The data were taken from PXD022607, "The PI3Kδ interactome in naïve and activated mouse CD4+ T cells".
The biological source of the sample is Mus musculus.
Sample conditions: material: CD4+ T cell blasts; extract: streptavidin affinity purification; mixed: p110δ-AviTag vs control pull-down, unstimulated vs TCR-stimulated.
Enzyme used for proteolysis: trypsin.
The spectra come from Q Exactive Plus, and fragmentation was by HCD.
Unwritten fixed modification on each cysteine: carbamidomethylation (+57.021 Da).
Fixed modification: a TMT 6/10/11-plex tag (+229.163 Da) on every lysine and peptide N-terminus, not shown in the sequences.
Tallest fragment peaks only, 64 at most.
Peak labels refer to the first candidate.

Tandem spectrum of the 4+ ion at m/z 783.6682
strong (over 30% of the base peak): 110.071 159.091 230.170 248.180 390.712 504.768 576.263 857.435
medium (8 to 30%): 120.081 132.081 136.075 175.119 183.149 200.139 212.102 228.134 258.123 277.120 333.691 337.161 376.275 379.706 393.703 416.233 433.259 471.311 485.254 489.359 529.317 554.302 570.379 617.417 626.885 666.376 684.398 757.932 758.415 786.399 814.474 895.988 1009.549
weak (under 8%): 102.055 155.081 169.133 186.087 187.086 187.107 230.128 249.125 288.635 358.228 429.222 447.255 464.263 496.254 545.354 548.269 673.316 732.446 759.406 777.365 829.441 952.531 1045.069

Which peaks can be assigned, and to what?
376.28  y1
489.36  y2
617.42  y3
732.45  y4
545.35  y5++
626.89  y6++
684.40  y7++
757.93  y8++
814.47  y9++
895.99  y10++
952.53  y11++
1009.55  y12++
1045.07  y13++
416.23  b2
576.26  b3
673.32  b4
786.40  b5
857.44  b6
548.27  a3
829.44  a6
186.09  internal-AN
200.14  internal-NL-CO
228.13  internal-NL
230.13  internal-AW-CO
249.13  internal-LM[Dioxidation]-CO
258.12  internal-AW
277.12  internal-LM[Dioxidation]
120.08  immonium F
136.08  immonium Y
159.09  immonium W
230.17  whole tag

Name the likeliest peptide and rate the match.
ADCPIAWANLM[Dioxidation]LFDYKDQLK, probability 90%

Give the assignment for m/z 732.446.
The peak at m/z 732.446 comes from y4, that is, the last 4 residues (DQLK), charge 1+.

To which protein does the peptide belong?
Phosphatidylinositol 4,5-bisphosphate 3-kinase catalytic subunit delta isoform (Pik3cd, O35904), residues 414 to 433 (shared; other genes: 1).